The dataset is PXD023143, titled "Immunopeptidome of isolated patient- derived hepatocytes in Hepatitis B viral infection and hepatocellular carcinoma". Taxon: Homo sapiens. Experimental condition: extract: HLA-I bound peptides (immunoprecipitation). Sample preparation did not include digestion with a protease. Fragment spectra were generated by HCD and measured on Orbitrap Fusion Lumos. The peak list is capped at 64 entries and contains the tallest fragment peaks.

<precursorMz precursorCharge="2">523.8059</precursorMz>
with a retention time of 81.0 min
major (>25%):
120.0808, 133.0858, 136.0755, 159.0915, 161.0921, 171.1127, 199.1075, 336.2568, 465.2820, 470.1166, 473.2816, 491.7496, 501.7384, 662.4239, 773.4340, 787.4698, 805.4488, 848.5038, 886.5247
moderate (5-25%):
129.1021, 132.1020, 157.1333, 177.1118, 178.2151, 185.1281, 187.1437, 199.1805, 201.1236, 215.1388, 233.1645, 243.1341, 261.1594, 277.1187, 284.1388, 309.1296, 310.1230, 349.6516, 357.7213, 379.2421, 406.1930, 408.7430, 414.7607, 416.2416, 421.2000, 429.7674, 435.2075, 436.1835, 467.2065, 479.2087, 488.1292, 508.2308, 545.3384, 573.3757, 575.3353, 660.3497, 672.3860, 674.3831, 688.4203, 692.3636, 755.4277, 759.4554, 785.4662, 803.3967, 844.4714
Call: TPWFKIIAA
Conf.: very strong, 99%
Calculated mass: 1045.5961 Da
Mass error: +1.1 ppm
Bonds covered: 6 of 8
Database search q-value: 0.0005
Source protein: Isopentenyl-diphosphate Delta-isomerase 1 (IDI1, Q13907)
Position in protein: 194-202
Taxon: Homo sapiens
Precursor neutral mass: 1045.597 Da
Peak identities:
| m/z | ion |
|---|---|
| 473.2816 | y8^2 |
| 161.0921 | y2 |
| 662.4239 | y6 |
| 171.1127 | a2 |
| 120.0808 | immonium F |
| 773.4340 | b6 |
| 886.5247 | b7 |
| 159.0915 | immonium W |
| 199.1075 | b2 |
| 848.5038 | y7 |
| 575.3353 | internal WFKI |
| 660.3497 | b5 |
| 755.4277 | b6-H2O |
| 416.2416 | y7-NH3^2 |
| 672.3860 | internal PWFKI |
| 785.4662 | internal PWFKII |